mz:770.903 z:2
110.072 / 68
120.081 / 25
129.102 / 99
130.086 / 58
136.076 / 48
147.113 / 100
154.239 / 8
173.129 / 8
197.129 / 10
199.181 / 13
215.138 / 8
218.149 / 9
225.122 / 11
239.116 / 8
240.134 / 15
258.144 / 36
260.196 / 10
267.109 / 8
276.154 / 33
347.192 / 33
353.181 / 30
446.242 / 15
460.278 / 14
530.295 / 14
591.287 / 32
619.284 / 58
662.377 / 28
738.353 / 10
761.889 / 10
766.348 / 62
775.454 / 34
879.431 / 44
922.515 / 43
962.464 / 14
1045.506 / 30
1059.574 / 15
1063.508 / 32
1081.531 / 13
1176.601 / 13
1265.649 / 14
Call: [Gln->pyro-Glu]-QLQEHFLTTLAEK
Conf.: confident, 99%
Modified residues: cyclisation to pyroglutamate on the N-terminus; Intensity explained: 86%; Bond coverage: 10 of 12; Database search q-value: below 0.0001; Source protein: Esterase family protein (IGS65_001445, A0AAX1K348); Residues: 180-192; Neutral mass: 1539.791 Da; Stretches of unproven order: Q1-L2
Peaks accounted for:
- y1, 147.113
- y2, 276.154
- y3, 347.192
- y4, 460.278
- y6, 662.377
- y7, 775.454
- y8, 922.515
- y9, 1059.574
- y9(2+), 530.295
- b2, 225.122
- b3, 353.181
- b5, 619.284
- b6, 766.348
- b7, 879.431
- b9, 1081.531
- b11, 1265.649
- y1-H2O, 129.102
- y1-NH3, 130.086
- y2-H2O, 258.144
- b8-H2O, 962.464
- b9-H2O, 1063.508
- b10-H2O, 1176.601
- a2, 197.129
- a5, 591.287
- a6, 738.353
- parent-H2O(2+), 761.889
- int(LT), 215.138
- int(EH-CO), 239.116
- int(EH), 267.109
- H immonium, 110.072
- F immonium, 120.081

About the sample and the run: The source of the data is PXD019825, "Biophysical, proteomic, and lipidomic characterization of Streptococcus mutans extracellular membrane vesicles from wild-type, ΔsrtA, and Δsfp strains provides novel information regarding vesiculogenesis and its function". Taxon: Streptococcus mutans serotype C. Sample details: material: cytoplasmic membrane; medium: Terleckyj defined medium; genotype: srtA deletion. Proteolytic enzyme: trypsin. Acquisition instrument: Q Exactive HF.